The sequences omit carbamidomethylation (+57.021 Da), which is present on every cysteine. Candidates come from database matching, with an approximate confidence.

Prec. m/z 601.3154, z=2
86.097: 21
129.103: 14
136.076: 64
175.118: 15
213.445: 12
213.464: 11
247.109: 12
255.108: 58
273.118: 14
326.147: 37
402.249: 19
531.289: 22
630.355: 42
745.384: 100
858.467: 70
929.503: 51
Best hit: NGTAIDVEGAVR 99%
PTMs: none
Molecular formula: C49H84N16O19
Monoisotopic mass: 1200.6099 Da
Share of listed intensity explained: 80%
Protein match: Carbamoyl phosphate synthase large chain (carB, A0AAJ5VEA5)
Neutral mass: 1200.616 Da
Stretches of unproven order: N1-T3, G9-V11
Labelled peaks:
| m/z | ion |
|---|---|
| 745.384 | y7 |
| 858.467 | y8 |
| 255.108 | b3-H2O |
| 929.503 | y9 |
| 630.355 | y6 |
| 326.147 | b4-H2O |
| 531.289 | y5 |
| 86.097 | immonium L/I |
| 402.249 | y4 |
| 175.118 | y1 |
| 273.118 | b3 |

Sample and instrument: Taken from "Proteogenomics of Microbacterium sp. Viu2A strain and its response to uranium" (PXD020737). Organism of origin: Microbacterium sp. Recorded for this sample: strain: Viu2A. The sample was digested using trypsin. Which instrument? Q Exactive HF.